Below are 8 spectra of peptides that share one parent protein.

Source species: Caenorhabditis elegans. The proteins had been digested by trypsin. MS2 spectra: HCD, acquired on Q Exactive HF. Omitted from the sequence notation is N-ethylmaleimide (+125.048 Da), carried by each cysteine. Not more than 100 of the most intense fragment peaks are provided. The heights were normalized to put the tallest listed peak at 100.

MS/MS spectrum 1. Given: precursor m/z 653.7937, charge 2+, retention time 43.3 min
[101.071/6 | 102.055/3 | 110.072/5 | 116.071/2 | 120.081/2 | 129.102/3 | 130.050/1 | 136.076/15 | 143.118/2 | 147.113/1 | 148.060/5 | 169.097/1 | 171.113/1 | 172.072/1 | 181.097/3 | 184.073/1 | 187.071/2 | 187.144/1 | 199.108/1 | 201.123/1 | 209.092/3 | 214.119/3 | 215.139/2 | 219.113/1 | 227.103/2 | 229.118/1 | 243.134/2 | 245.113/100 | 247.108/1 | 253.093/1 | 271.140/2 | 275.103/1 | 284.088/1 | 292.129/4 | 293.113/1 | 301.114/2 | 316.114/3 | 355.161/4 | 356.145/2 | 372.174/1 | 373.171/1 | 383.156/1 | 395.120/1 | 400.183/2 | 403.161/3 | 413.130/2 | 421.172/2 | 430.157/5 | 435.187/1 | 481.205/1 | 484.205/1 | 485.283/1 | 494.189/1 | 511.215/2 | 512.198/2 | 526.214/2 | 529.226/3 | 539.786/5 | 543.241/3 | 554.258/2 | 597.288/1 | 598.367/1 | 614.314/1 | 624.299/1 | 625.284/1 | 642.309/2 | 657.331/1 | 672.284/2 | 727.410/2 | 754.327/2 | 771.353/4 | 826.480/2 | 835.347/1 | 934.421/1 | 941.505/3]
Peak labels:
y2	245.113
Y immonium	136.076
Q immonium	101.071
y1	148.060
internal NGEE	430.157
y3-H2O	355.161
internal YQ	292.129
b7	771.353
E immonium	102.055
b5	529.226
internal GEE	316.114
internal EYQ-H2O	403.161
b2	214.119
internal EI	243.134
internal NGE	301.114
y2-H2O	227.103
internal EYQ	421.172
y3-NH3	356.145
b5-NH3	512.198
b6	642.309
b5-H2O	511.215
b7-NH3	754.327
internal EI-CO	215.139
b3	271.140
internal GE	187.071
b4	400.183
internal EEI	372.174
a6	614.314
internal NG	172.072
internal EY-H2O	275.103
b4-NH3	383.156
internal EY	293.113
b6-NH3	625.284
b8	934.421
y1-H2O	130.050
y3	373.171
b6-H2O	624.299
Plausible peptides: {"VNGEEIEYQPE": "99%"}

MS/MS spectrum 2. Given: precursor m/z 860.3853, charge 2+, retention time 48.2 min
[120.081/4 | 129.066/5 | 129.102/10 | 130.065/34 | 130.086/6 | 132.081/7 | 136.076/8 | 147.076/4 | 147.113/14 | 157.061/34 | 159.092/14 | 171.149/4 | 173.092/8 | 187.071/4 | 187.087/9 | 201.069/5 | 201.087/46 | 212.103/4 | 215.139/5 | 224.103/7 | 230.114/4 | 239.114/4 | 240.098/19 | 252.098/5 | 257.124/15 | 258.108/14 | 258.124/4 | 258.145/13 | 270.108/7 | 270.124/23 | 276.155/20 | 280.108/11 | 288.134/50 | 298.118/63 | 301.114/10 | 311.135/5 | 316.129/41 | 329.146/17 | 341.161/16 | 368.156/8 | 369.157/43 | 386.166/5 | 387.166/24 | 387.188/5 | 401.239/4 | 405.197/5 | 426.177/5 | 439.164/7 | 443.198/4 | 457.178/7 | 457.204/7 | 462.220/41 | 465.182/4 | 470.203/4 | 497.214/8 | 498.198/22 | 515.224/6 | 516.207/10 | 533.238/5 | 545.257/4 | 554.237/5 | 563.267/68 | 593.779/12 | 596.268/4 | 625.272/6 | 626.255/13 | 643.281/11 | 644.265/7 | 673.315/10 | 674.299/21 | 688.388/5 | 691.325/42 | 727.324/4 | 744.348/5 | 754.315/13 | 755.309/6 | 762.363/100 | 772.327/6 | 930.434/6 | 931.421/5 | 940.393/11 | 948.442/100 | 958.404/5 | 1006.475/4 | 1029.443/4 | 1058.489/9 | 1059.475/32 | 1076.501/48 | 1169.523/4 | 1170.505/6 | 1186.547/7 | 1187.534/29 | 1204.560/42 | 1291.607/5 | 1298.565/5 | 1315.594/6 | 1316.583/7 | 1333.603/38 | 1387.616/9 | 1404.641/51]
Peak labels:
y8	948.442
y7	762.363
y5	563.267
b2-H2O	298.118
y12	1404.641
a2	288.134
y9	1076.501
internal AE	201.087
b3-H2O	369.157
y6	691.325
y10	1204.560
b2	316.129
y4	462.220
y11	1333.603
y9-NH3	1059.475
y10-NH3	1187.534
b3	387.166
b4-H2O	498.198
y6-NH3	674.299
y2	276.155
internal EQ-H2O	240.098
internal AEQ	329.146
internal QQ	257.124
internal EQ	258.108
W immonium	159.092
y1	147.113
y2-H2O	258.145
b6-H2O	754.315
b5-H2O	626.255
y10-H2O^2	593.779
b7-H2O	940.393
b4	516.207
y1-H2O	129.102
y6-H2O	673.315
y9-H2O	1058.489
y12-NH3	1387.616
internal EQQ-H2O	368.156
internal AE-CO	173.092
y11-NH3	1316.583
internal AEQQ	457.204
y10-H2O	1186.547
b5	644.265
y8-H2O	930.434
b6	772.327
internal WAEQ	515.224
y1-NH3	130.086
internal AEQ-H2O	311.135
y7-H2O	744.348
b7	958.404
internal EQQ	386.166
y8-NH3	931.421
y3-H2O	387.188
y3	405.197
internal WA	258.124
internal GE	187.071
internal QT	230.114
b8	1029.443
internal QT-H2O	212.103
y5-H2O	545.257
Plausible peptides: {"EWAEQQWAQTGEEK": "99%"}

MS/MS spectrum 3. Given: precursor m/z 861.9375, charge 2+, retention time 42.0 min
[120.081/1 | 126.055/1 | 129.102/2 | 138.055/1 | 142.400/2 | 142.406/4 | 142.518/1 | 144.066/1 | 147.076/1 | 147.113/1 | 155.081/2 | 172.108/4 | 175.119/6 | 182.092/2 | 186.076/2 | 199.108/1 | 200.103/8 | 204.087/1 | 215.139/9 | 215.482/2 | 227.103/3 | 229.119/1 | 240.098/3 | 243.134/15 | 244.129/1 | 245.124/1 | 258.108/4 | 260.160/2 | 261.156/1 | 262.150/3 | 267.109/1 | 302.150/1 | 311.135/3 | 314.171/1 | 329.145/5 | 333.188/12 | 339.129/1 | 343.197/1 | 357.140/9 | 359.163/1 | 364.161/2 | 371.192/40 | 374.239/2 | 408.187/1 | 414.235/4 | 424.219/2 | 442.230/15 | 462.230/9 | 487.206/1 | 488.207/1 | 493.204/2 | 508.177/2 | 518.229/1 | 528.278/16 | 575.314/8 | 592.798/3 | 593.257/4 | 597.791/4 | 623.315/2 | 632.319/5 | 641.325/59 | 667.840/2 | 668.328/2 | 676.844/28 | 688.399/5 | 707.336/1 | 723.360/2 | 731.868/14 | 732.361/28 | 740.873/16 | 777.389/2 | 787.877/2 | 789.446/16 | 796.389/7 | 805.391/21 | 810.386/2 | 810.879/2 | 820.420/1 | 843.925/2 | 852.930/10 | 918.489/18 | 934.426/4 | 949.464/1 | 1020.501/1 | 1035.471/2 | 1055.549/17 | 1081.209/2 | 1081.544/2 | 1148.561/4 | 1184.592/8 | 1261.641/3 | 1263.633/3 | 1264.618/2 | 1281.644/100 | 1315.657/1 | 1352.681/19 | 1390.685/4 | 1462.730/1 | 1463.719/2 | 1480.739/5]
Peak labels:
y11	1281.644
y11^2	641.325
b3	371.192
y12^2	676.844
y13-NH3^2	732.361
b7	805.391
y12	1352.681
y8	918.489
y9	1055.549
y13^2	740.873
y9^2	528.278
y7	789.446
b4	442.230
b2	243.134
y13-H2O^2	731.868
y3	333.188
prec-H2O^2	852.930
a2	215.139
y4	462.230
internal QA	200.103
y10	1184.592
y5	575.314
y14-H2O^2	796.389
y1	175.119
y13	1480.739
y6	688.399
y11-H2O^2	632.319
internal EQA	329.145
internal EQ	258.108
b12	1390.685
internal QA-CO	172.108
b8	934.426
b10	1148.561
a4	414.235
internal EQA-H2O	311.135
b11	1261.641
internal EQ-H2O	240.098
y11-H2O	1263.633
y2	262.150
y10^2	592.798
internal PE	227.103
internal PEH	364.161
y12-H2O^2	667.840
y13-NH3	1463.719
internal PEHE	493.204
a7	777.389
b9	1035.471
y11-NH3	1264.618
b4-H2O	424.219
b6	668.328
internal PEHETL	707.336
internal PE-CO	199.108
y2-NH3	245.124
internal EH	267.109
y13-H2O	1462.730
a3	343.197
internal LEA	314.171
Plausible peptides: {"IEQAPEHETLLEASR": "99%"}

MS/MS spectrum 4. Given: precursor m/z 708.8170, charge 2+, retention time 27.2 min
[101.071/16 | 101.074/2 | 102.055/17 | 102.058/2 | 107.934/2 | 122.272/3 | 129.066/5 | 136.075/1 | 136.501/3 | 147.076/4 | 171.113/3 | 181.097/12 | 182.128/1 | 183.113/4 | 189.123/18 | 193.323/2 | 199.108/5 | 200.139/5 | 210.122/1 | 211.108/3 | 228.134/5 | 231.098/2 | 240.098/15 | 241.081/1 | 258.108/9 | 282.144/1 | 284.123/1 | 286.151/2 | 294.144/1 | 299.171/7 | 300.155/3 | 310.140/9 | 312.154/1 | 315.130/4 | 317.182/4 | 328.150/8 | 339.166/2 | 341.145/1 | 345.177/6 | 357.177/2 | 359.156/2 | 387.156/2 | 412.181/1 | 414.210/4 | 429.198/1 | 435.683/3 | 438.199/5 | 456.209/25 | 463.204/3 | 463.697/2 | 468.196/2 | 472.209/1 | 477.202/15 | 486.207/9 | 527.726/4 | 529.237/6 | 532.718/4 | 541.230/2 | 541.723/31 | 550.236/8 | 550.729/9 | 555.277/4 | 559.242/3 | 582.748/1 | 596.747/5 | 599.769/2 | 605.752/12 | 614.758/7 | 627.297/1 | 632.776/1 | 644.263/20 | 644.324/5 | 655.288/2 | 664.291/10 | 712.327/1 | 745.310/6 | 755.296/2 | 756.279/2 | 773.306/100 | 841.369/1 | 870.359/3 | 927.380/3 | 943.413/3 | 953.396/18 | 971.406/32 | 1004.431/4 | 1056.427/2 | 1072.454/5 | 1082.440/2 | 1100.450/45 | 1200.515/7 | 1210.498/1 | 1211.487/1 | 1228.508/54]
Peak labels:
b6	773.306
b10	1228.508
b9	1100.450
b8	971.406
b9-H2O^2	541.723
internal PTEQ	456.209
b5	644.263
b8-H2O	953.396
y2	189.123
E immonium	102.055
Q immonium	101.071
b8-H2O^2	477.202
internal EQ-H2O	240.098
b10-H2O^2	605.752
internal PT-H2O	181.097
b11^2	664.291
internal EQ	258.108
internal EPT-H2O	310.140
b8^2	486.207
b9^2	550.729
internal EPT	328.150
y3-H2O	299.171
a10	1200.515
b10^2	614.758
a6	745.310
b4	529.237
a9	1072.454
internal PT	199.108
internal QV-CO	200.139
internal QV	228.134
y6	644.324
internal PTEQV	555.277
b3	414.210
y3	317.182
y2-H2O	171.113
b7^2	435.683
y3-NH3	300.155
b7	870.359
a8	943.413
internal TE	231.098
b9-H2O	1082.440
b11-H2O^2	655.288
internal TEQ	359.156
b6^2	387.156
b6-NH3	756.279
b6-H2O	755.296
internal EQV-H2O	339.166
b2	286.151
internal EQV	357.177
b10-NH3	1211.487
internal TEQ-H2O	341.145
b10-H2O	1210.498
y6-NH3	627.297
y4-NH3	429.198
Plausible peptides: {"REQDDEPTEQVA": "99%"}

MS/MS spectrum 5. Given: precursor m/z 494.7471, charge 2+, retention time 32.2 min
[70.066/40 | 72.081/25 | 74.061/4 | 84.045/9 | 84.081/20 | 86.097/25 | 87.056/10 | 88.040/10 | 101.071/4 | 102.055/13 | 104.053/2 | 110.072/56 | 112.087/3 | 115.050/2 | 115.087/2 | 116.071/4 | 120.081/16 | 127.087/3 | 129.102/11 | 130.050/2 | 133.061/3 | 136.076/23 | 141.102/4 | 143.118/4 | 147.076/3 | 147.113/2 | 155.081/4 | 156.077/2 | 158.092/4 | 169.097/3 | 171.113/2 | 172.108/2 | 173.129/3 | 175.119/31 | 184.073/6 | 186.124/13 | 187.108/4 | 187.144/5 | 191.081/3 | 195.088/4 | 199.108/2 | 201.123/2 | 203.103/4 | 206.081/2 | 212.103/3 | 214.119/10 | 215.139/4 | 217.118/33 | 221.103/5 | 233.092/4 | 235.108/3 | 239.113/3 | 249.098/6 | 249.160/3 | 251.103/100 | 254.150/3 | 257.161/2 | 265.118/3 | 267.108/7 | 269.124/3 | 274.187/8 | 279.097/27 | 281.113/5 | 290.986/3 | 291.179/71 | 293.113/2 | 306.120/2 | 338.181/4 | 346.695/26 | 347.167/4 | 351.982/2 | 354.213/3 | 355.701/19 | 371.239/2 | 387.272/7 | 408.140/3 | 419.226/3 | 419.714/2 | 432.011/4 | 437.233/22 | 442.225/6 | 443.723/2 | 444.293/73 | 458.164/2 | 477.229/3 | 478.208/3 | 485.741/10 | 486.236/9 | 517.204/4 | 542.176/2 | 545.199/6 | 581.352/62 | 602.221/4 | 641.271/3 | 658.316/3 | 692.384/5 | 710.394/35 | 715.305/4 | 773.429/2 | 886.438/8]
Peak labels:
a2	251.103
y4	444.293
y5^2	291.179
y5	581.352
H immonium	110.072
y6	710.394
y1	175.119
b2	279.097
y6-H2O^2	346.695
V immonium	72.081
L/I immonium	86.097
Y immonium	136.076
y7^2	437.233
y6^2	355.701
E immonium	102.055
prec-H2O^2	485.741
a1	88.040
prec-NH3^2	486.236
E-H2O immonium	84.045
y2	274.187
internal EH	267.108
y3	387.272
b4	545.199
internal EH-H2O	249.098
y6-H2O	692.384
b6	715.305
a4	517.204
y1-NH3	158.092
b5	602.221
internal HG	195.088
internal GL-CO	143.118
b3	408.140
R-NH3 immonium	112.087
internal EH-CO	239.113
internal YE-CO	265.118
y2-NH3	257.161
internal GL	171.113
internal YE	293.113
Plausible peptides: {"DYEHGLVR": "99%"}

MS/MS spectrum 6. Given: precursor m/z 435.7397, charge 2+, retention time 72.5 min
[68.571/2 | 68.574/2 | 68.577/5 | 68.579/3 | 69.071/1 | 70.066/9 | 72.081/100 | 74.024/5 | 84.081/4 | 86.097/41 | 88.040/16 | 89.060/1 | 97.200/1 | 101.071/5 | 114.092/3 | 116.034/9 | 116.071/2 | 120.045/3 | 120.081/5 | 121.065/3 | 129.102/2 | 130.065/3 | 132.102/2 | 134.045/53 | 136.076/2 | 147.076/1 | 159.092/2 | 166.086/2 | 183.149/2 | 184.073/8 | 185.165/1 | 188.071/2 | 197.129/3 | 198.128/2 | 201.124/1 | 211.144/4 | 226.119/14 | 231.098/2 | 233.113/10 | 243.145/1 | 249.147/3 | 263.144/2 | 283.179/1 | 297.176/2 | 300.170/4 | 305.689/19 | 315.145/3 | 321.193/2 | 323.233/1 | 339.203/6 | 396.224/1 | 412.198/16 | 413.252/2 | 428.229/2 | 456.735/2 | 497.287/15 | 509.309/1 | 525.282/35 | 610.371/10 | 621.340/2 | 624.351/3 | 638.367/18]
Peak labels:
V immonium	72.081
y1	134.045
L/I immonium	86.097
b4	525.282
b5	638.367
internal PQW	412.198
D immonium	88.040
a4	497.287
internal PQ	226.119
y2	233.113
a5	610.371
P immonium	70.066
y1-H2O	116.034
b3	339.203
Q immonium	101.071
b2	211.144
internal WI	300.170
internal PQWIV	624.351
internal QW	315.145
b3-H2O	321.193
internal QWI	428.229
a2	183.149
b5-NH3	621.340
W immonium	159.092
Plausible peptides: {"IPQWIVD": "90%"}

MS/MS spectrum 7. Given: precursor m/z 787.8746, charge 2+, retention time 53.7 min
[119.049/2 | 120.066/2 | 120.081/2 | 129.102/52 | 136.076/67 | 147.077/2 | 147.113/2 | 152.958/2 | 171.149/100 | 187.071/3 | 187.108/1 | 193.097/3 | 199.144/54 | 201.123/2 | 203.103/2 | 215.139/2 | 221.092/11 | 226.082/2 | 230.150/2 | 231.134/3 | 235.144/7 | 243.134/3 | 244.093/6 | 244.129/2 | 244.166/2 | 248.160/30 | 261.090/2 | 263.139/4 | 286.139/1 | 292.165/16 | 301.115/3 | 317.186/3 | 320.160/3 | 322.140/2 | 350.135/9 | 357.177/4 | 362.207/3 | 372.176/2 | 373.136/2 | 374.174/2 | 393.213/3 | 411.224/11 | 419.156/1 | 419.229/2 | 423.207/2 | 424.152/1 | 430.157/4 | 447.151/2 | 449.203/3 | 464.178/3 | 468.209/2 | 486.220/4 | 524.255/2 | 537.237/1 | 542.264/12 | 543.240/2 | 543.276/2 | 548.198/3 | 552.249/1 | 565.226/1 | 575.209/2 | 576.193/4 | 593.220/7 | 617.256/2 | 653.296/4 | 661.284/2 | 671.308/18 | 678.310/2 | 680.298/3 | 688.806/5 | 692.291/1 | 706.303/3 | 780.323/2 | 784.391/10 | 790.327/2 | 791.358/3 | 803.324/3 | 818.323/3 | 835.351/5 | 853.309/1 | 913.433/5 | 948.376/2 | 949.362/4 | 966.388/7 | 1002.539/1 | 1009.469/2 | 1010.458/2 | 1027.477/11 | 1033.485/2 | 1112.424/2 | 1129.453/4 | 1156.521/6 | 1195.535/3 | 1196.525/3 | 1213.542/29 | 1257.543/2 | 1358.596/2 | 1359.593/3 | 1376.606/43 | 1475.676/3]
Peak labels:
a2	171.149
Y immonium	136.076
b2	199.144
y11	1376.606
y2	248.160
y10	1213.542
y5	671.308
internal YK	292.165
y4	542.264
y3	411.224
y8	1027.477
internal YG	221.092
y6	784.391
internal YGE	350.135
internal VY-CO	235.144
y9	1156.521
internal EN	244.093
y7	913.433
y11^2	688.806
y5-H2O	653.296
internal ENEI	486.220
internal NEI	357.177
internal GENE	430.157
internal VY	263.139
internal YGEN	464.178
internal GE	187.071
b7	791.358
internal EI	243.134
internal GEN	301.115
internal YG-CO	193.097
y11-H2O 13C	1359.593
y3-H2O	393.213
b3	362.207
y10-NH3	1196.525
internal VYGE	449.203
y12	1475.676
y2-NH3	231.134
y11-NH3^2	680.298
y10-H2O	1195.535
internal VYG	320.160
y2-H2O	230.150
y11-H2O	1358.596
y1	120.066
internal IEM	374.174
internal MYK	423.207
internal EM	261.090
b9	1033.485
b4	419.229
internal EIE	372.176
internal EI-CO	215.139
y4-H2O	524.255
y8-NH3	1010.458
internal EN-H2O	226.082
y8-H2O	1009.469
internal ENE	373.136
internal EMY	424.152
internal IEMY	537.237
internal EMYK	552.249
Plausible peptides: {"VVYGENEIEMYKT": "99%"}

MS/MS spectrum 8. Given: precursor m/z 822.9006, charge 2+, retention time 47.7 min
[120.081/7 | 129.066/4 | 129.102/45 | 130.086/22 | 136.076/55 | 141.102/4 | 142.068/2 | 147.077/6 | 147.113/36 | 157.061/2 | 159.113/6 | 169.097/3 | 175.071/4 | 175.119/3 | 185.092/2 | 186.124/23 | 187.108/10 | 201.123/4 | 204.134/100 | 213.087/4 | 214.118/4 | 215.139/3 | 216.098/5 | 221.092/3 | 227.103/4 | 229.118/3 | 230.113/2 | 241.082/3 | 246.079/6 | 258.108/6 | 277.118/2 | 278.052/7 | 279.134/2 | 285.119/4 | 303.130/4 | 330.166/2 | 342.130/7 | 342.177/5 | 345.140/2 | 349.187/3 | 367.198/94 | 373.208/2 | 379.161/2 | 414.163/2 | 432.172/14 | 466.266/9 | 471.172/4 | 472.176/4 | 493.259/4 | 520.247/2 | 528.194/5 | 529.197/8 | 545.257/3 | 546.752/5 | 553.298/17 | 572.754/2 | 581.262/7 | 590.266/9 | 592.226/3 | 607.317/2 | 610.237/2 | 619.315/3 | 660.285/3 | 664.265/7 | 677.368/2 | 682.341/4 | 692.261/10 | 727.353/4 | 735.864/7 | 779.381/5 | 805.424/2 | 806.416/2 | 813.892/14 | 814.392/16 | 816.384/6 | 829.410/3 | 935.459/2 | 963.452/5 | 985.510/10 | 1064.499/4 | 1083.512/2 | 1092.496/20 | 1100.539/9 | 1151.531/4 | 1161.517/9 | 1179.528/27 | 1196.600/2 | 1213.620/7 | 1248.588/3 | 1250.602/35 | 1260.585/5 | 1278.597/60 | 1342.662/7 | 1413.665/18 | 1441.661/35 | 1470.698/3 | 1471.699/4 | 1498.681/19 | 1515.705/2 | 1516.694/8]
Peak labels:
y2	204.134
y3	367.198
b11	1278.597
Y immonium	136.076
y1-H2O	129.102
y1	147.113
a11	1250.602
b12	1441.661
b10	1179.528
y2-H2O	186.124
y1-NH3	130.086
b9	1092.496
b13	1498.681
a12	1413.665
y5	553.298
prec-H2O^2 13C	814.392
b4	432.172
prec-H2O^2	813.892
y8	985.510
y2-NH3	187.108
b10-H2O	1161.517
y9	1100.539
y4	466.266
b10^2	590.266
b10-H2O^2	581.262
y12^2	735.864
y10	1213.620
y11	1342.662
F immonium	120.081
b7	816.384
internal QE	258.108
a2	147.077
b9^2	546.752
b11-H2O	1260.585
internal SQ	216.098
y13^2	779.381
b8	963.452
b2	175.071
y8^2	493.259
b3	303.130
a9	1064.499
b3-H2O	285.119
y6	682.341
a10	1151.531
internal ID-CO	201.123
y12-NH3^2	727.353
y7	829.410
internal ID	229.118
y3-H2O	349.187
b6	660.285
internal YG	221.092
b5	545.257
internal SQE	345.140
y10^2	607.317
y9-NH3	1083.512
internal FE	277.118
y10-NH3	1196.600
b2-H2O	157.061
internal QE-CO	230.113
b4-H2O	414.163
a8	935.459
Plausible peptides: {"SSQEIDRFESVYGK": "99%"}

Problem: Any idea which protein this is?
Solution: Vitellogenin-6 (vit-6, P18948).